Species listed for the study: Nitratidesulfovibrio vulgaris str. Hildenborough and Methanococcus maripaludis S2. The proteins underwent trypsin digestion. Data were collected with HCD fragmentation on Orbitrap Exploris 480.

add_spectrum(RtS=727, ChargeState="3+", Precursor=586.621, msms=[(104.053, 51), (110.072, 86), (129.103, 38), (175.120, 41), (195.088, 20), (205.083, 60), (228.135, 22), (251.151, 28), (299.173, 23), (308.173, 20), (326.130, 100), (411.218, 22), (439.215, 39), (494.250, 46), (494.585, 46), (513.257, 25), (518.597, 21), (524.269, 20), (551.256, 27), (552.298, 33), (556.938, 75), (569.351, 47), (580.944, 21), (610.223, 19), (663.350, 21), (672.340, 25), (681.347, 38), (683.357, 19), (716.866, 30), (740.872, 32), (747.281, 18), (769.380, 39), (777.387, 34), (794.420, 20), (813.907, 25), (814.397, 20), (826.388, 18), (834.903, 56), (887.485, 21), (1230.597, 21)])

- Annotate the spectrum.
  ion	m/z
b3	326.130
imm. H	110.072
y2	205.083
b15²⁺	834.903
imm. M	104.053
b4	439.215
b6	681.347
b14²⁺	777.387
b5	552.298
y13²⁺	716.866
int(HL)	251.151
y15²⁺	813.907
a4	411.218
b11²⁺	663.350
precursor-NH3³⁺	580.944
int(GH)	195.088
int(GHL)	308.173
b7	794.420
b15-NH3²⁺	826.388

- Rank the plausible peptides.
  MGHLLELKHHENGGDA
Est. probability: 0.99

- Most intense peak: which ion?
  The m/z 326.130 peak is b3, meaning the first 3 residues (MGH), charge 1+.

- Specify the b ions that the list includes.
  b3, b4, b5, b6, b7, b11, b14 and b15.

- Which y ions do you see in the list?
  y2, y13 and y15.